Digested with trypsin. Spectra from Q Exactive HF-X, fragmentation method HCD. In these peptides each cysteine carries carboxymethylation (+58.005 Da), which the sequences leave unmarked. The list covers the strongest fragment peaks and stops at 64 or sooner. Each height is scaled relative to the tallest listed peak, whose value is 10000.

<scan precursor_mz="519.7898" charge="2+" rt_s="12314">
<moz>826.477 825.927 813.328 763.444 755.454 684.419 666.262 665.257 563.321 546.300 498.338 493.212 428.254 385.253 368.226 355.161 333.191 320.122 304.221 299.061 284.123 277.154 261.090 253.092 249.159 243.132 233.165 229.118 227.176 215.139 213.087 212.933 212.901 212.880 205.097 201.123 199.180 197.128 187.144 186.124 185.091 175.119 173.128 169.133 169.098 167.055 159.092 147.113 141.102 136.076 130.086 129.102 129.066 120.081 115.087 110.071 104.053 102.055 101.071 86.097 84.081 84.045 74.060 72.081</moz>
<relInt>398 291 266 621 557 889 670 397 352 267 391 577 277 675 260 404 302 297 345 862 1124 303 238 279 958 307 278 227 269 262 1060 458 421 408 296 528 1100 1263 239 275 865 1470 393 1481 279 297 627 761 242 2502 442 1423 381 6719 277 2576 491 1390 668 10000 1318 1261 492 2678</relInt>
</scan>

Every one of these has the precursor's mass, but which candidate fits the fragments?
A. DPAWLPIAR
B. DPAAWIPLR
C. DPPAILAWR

B = DPAAWIPLR. b and y ion matches: 5 for A, 8 for B and 3 for C.

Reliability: 0.99
Ions assigned: y(1) = 175.119, y(3) = 385.253, y(4) = 498.338, y(5) = 684.419, y(6) = 755.454, b(2) = 213.087, b(3) = 284.123, b(4) = 355.161, y(3)-NH3 = 368.226, a(2) = 185.091, immonium L/I = 86.097, immonium W = 159.092